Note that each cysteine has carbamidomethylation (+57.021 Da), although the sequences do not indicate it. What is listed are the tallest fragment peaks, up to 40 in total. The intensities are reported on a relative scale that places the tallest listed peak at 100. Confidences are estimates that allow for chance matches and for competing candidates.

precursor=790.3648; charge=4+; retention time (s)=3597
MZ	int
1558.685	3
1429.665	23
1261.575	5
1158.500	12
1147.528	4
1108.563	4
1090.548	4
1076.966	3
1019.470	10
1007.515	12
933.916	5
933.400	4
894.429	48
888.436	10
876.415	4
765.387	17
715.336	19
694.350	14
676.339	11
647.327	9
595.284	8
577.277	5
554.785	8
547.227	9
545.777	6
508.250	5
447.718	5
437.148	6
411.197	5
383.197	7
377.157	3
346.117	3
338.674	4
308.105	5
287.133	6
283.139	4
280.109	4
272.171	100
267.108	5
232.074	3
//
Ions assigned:
| m/z | ion |
|---|---|
| 272.171 | y2 |
| 547.227 | y4 |
| 888.436 | y6 |
| 1019.470 | y7 |
| 1147.528 | y8 |
| 1261.575 | y9 |
| 1429.665 | y11 |
| 715.336 | y11++ |
| 933.400 | y14++ |
| 267.108 | b2 |
| 508.250 | b4 |
| 595.284 | b5 |
| 694.350 | b6 |
| 765.387 | b7 |
| 383.197 | b7++ |
| 894.429 | b8 |
| 447.718 | b8++ |
| 1007.515 | b9 |
| 1108.563 | b10 |
| 554.785 | b10++ |
| 647.327 | b12++ |
| 377.157 | b3-H2O |
| 577.277 | b5-H2O |
| 676.339 | b6-H2O |
| 338.674 | b6-H2O++ |
| 876.415 | b8-H2O |
| 1090.548 | b10-H2O |
| 545.777 | b10-H2O++ |
| 232.074 | internal-AC |
| 280.109 | internal-CF-CO |
| 283.139 | internal-PAN |
| 287.133 | internal-TNA |
| 308.105 | internal-CF |
| 346.117 | internal-NAC |
| 411.197 | internal-PANQ |
| 437.148 | internal-CFE |
Possible identities:
  HEQLSVAEITNACFEPANQMVK[GG]CDPR (confidence 99%)
Modifications: a diglycine remnant of ubiquitin on K22; Molecular formula: C131H208N40O45S3; Calculated mass: 3157.4379 Da; Precursor mass error: -2.5 ppm; Share of listed intensity explained: 94%; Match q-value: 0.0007; Order not fixed by the main ion series: H1-E2, Q3-L4, N11-A12, C13-E15, P16-A17, V21-K22, C23-D24, P25-R26

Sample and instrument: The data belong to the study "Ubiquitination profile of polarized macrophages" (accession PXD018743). The biological material was derived from Mus musculus. Sample conditions: material: macrophages; treatment: lipopolysaccharide; extract: K-ε-GG ubiquitin remnant peptide enrichment. Proteolysis was carried out with trypsin. Mass spectrometer Q Exactive, fragmentation HCD.